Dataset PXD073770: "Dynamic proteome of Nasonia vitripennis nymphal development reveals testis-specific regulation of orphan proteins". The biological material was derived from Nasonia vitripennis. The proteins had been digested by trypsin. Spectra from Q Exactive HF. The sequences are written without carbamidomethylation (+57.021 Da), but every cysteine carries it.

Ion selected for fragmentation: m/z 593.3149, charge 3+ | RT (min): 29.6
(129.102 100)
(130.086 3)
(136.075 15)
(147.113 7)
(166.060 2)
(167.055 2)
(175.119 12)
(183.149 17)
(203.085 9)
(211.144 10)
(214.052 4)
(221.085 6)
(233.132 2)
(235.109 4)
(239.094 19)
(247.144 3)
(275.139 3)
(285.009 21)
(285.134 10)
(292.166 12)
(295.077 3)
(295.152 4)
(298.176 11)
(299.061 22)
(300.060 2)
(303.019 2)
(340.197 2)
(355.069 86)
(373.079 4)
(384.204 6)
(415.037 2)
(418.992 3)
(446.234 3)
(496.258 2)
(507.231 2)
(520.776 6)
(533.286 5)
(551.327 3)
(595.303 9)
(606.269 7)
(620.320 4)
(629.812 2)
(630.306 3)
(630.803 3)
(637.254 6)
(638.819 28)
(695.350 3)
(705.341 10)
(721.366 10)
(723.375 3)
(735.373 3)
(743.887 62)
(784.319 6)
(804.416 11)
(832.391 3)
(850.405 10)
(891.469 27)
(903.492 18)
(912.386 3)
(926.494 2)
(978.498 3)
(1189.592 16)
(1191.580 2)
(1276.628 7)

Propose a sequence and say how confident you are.
- YKPISPNKETLNSMR - 99%

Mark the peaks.
- imm. Y, 136.075
- y1, 175.119
- b2-NH3, 275.139
- b2, 292.166
- int. PIS, 298.176
- int. PNK, 340.197
- y13 3+, 496.258
- y4, 507.231
- b9-NH3 2+, 520.776
- y10 2+, 595.303
- y5, 620.320
- y11-H2O 2+, 629.812
- y11-NH3 2+, 630.306
- y11-NH3 2+ isotope, 630.803
- y11 2+, 638.819
- y12 2+, 695.350
- y6, 721.366
- y13-NH3 2+, 735.373
- y13 2+, 743.887
- y7-H2O, 832.391
- y7, 850.405
- y8, 978.498
- y10, 1189.592
- y11, 1276.628